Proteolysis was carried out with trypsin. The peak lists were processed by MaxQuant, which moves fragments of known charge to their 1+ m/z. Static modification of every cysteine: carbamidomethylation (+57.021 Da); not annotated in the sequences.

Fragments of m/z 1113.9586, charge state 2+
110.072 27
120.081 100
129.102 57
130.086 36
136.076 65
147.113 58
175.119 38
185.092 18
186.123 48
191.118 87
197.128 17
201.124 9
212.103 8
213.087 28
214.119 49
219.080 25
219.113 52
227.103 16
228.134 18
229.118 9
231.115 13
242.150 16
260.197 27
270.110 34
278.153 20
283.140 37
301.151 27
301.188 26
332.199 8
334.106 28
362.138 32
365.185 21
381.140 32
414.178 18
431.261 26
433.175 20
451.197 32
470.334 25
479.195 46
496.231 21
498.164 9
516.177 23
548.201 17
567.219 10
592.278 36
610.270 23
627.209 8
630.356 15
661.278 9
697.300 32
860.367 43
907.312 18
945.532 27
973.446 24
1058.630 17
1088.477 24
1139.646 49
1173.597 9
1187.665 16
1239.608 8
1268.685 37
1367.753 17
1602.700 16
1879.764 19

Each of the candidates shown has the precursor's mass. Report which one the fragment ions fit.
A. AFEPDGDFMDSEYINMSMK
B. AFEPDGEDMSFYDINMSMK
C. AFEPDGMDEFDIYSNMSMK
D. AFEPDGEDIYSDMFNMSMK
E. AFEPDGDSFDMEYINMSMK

Candidate C. Number of matched b and y ions: 7 for A, 7 for B, 11 for C, 7 for D and 7 for E.

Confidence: near certain
Peak labels: 120.081 = imm F; 129.102 = y1-H2O+; 130.086 = y1-NH3+; 136.076 = imm Y; 147.113 = y1+; 191.118 = a2+; 219.113 = b2+; 270.110 = internal PDG; 278.153 = y2+; 365.185 = y3+; 479.195 = y4-NH3+; 496.231 = y4+; 516.177 = internal PDGMD; 610.270 = y5+; 697.300 = y6+; 860.367 = y7+; 973.446 = y8+; 1088.477 = y9+; 1879.764 = y16+